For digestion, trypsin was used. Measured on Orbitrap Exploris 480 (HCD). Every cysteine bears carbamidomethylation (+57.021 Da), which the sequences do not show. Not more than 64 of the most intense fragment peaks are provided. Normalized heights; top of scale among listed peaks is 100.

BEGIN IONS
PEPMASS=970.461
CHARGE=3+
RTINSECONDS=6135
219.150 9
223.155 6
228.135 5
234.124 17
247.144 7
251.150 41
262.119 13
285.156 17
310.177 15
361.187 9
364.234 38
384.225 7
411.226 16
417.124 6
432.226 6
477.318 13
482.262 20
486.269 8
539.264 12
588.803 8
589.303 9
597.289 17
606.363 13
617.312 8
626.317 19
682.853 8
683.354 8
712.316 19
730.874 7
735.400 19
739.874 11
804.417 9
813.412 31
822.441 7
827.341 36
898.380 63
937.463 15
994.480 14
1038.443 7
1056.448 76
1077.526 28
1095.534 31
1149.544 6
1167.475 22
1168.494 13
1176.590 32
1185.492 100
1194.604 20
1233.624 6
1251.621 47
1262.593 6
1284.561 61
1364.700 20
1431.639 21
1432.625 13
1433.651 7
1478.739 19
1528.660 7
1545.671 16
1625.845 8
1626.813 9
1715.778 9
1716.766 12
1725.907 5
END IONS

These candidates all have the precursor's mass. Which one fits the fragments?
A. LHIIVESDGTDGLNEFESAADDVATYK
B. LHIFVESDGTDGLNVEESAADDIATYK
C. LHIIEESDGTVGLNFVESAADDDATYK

C = LHIIEESDGTVGLNFVESAADDDATYK. Matching the b and y ions to the spectrum gives 6 for A, 5 for B and 30 for C.

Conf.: 0.99
Assignments:
m/z 219.150: internal FV-CO
m/z 223.155: a2
m/z 228.135: internal LN
m/z 234.124: internal NF-CO
m/z 247.144: internal FV
m/z 251.150: b2
m/z 262.119: internal NF
m/z 285.156: internal GLN
m/z 310.177: y2
m/z 361.187: internal NFV
m/z 364.234: b3
m/z 384.225: internal VGLN
m/z 411.226: y3
m/z 417.124: internal ADDD
m/z 432.226: internal GLNF
m/z 477.318: b4
m/z 482.262: y4
m/z 539.264: b10-H2O^2
m/z 588.803: b11-H2O^2
m/z 589.303: b11-H2O^2 isotope
m/z 597.289: y5
m/z 606.363: b5
m/z 617.312: b12-H2O^2
m/z 626.317: b12^2
m/z 682.853: b13^2
m/z 683.354: b13^2 isotope
m/z 712.316: y6
m/z 730.874: b14-H2O^2
m/z 735.400: b6
m/z 739.874: b14^2
m/z 804.417: b7-H2O
m/z 813.412: b15^2
m/z 822.441: b7
m/z 827.341: y7
m/z 898.380: y8
m/z 937.463: b8
m/z 994.480: b9
m/z 1038.443: y10-H2O
m/z 1056.448: y10
m/z 1077.526: b10-H2O
m/z 1095.534: b10
m/z 1167.475: y11-H2O
m/z 1176.590: b11-H2O
m/z 1185.492: y11
m/z 1194.604: b11
m/z 1233.624: b12-H2O
m/z 1251.621: b12
m/z 1284.561: y12
m/z 1364.700: b13
m/z 1431.639: y13
m/z 1478.739: b14
m/z 1528.660: y14-NH3
m/z 1545.671: y14
m/z 1715.778: y16
m/z 1716.766: y16 isotope